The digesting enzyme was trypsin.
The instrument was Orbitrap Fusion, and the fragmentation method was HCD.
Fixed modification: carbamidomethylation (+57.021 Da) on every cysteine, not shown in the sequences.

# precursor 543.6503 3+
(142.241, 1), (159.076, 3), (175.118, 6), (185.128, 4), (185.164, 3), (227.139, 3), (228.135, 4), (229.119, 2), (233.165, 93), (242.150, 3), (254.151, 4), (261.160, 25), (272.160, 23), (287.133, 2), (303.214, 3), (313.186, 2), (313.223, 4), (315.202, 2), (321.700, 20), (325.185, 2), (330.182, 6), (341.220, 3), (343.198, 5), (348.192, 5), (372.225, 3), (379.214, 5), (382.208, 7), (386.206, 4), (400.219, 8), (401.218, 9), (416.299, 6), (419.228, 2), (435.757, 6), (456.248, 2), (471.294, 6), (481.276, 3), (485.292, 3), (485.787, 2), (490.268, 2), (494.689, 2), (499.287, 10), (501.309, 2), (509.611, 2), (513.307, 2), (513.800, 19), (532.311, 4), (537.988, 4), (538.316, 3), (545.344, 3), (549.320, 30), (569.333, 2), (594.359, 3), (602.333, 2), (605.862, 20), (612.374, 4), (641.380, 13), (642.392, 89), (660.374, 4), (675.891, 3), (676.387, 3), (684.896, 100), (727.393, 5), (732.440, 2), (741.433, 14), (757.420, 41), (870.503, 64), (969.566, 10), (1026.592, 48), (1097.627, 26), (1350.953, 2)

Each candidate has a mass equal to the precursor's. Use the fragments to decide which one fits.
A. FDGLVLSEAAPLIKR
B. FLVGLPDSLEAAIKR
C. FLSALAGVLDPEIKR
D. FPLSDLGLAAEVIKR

Option C.

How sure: 0.99
Fragment assignments:
- 159.076: int SA
- 175.118: y1
- 185.128: int AL
- 228.135: int AGV
- 229.119: int LD
- 233.165: a2
- 242.150: int LAG
- 254.151: int LSA-H2O
- 261.160: b2
- 272.160: int LSA
- 303.214: y2
- 313.186: y5-NH3^2
- 321.700: y5^2
- 330.182: b3-H2O
- 341.220: int LAGV
- 343.198: int SALA
- 348.192: b3
- 379.214: y6^2
- 401.218: b4-H2O
- 416.299: y3
- 419.228: b4
- 435.757: y7^2
- 485.292: y8^2
- 513.800: y9^2
- 532.311: b5
- 545.344: y4
- 549.320: y10^2
- 605.862: y11^2
- 641.380: y12^2
- 642.392: y5
- 660.374: b7
- 675.891: y13-H2O^2
- 676.387: y13-NH3^2
- 684.896: y13^2
- 732.440: y14-H2O^2
- 741.433: y14^2
- 757.420: y6
- 870.503: y7
- 969.566: y8
- 1026.592: y9
- 1097.627: y10